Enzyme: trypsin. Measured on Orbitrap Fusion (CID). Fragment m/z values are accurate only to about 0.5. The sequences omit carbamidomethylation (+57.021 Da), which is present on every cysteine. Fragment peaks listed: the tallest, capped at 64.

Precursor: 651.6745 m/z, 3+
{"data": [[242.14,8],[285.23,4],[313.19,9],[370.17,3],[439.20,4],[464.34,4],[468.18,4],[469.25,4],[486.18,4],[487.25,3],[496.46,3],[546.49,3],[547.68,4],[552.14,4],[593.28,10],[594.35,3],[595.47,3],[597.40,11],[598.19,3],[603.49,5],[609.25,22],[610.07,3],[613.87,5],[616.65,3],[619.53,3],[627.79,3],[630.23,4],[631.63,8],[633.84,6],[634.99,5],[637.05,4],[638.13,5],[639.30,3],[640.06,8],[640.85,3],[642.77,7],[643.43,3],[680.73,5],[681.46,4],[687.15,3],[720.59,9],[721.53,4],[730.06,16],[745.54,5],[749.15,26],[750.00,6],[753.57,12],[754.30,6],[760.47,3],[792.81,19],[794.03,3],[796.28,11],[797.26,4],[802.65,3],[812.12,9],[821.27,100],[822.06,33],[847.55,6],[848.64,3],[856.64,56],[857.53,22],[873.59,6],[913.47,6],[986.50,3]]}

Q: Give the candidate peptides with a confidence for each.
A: {"AGLAGSGFVTDREVEAFAR": 0.99}

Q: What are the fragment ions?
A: y7+ or y15++ (821.27), y16++ (856.64), y13++ (749.15), y17+++ (609.25), y14++ (792.81), y10++ (597.40), y5+ (593.28), y15-H2O++ (812.12), y12++ (720.59), b4+ (313.19), b13++ (631.63), b3+ (242.14), b15++ (745.54), y4+ (464.34), b6-H2O+ (439.20), y5+ M+1 (594.35), b5+ (370.17), b9+ (760.47)

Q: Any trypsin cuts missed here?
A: Count: 1. Location: after R12.